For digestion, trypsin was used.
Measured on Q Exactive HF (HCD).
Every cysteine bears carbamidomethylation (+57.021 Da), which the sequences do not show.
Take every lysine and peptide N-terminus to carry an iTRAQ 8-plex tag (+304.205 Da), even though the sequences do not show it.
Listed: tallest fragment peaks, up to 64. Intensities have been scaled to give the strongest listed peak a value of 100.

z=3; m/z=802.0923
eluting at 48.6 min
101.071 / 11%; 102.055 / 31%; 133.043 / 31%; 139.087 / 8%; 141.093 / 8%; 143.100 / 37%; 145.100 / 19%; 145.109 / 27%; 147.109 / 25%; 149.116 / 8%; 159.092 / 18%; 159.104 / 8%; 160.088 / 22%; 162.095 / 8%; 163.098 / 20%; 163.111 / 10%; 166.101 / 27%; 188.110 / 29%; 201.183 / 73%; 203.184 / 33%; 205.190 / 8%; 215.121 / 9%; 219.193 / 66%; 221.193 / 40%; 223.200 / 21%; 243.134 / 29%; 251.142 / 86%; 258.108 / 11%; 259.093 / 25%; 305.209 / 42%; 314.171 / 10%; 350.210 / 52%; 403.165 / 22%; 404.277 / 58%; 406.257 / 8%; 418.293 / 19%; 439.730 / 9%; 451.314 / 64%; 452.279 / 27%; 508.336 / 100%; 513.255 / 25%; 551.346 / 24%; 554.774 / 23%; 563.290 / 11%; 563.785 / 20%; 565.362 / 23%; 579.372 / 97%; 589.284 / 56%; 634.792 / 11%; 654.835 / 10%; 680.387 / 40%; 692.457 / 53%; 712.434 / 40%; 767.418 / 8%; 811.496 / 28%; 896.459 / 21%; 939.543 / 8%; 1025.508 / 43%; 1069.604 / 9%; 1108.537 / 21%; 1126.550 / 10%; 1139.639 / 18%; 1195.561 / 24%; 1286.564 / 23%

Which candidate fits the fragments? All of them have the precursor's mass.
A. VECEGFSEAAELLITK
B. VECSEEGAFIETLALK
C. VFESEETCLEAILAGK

Candidate C. Ion matches (b and y): 2 for A, 2 for B and 12 for C.

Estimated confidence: 0.90
Peak identities:
- 451.31: y1
- 508.34: y2
- 579.37: y3
- 692.46: y4
- 404.28: b1
- 551.35: b2
- 680.39: b3
- 767.42: b4
- 896.46: b5
- 1025.51: b6
- 1126.55: b7
- 1286.56: b8
- 1108.54: b7-H2O
- 314.17: internal-LEA
- 403.17: internal-CLE
- 102.06: immonium E
- 133.04: immonium C(cam)
- 305.21: whole tag